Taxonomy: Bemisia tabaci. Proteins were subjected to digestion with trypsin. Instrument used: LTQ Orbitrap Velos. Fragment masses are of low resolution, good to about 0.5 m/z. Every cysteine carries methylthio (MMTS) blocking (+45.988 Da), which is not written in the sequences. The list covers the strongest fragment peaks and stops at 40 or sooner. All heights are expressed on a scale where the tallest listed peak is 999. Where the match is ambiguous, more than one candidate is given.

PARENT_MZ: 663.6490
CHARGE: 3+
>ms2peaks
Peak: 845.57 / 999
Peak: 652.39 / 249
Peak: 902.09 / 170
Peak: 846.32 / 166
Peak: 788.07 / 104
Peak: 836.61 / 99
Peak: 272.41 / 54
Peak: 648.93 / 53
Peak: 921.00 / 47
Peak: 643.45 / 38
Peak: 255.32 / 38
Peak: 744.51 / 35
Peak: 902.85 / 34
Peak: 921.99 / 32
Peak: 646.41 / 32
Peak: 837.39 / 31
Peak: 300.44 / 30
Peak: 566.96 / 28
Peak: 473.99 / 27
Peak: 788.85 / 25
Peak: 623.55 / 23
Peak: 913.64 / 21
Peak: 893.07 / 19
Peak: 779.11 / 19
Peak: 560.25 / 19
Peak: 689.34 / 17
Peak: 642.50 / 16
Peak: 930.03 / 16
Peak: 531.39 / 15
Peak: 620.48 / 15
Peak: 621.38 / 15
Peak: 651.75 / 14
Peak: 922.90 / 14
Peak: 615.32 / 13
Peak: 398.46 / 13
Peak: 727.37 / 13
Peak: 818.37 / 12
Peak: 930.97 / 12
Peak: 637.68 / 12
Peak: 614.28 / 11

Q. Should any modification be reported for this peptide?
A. No modification to report.

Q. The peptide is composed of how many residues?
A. Peptide length = 16 residues.

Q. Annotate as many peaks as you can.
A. 272.41 -> a2; 300.44 -> b2; 473.99 -> y7^2+; 566.96 -> y9^2+; 623.55 -> y10^2+; 788.07 -> y13^2+; 836.61 -> y14-18^2+; 845.57 -> y14^2+; 902.09 -> y15^2+

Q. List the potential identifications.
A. WLDSNQLADKEEFEHK (confident)

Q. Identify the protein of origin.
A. Heat shock 70 kDa protein cognate 4 (hsp70, Q45XA6), residues 582 to 597.

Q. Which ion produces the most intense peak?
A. Identity of m/z 845.57: y14^2+ - the last 14 residues (DSNQLADKEEFEHK), charge 2+.

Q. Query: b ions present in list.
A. b2.

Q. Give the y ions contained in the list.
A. y7, y9, y10, y13, y14 and y15.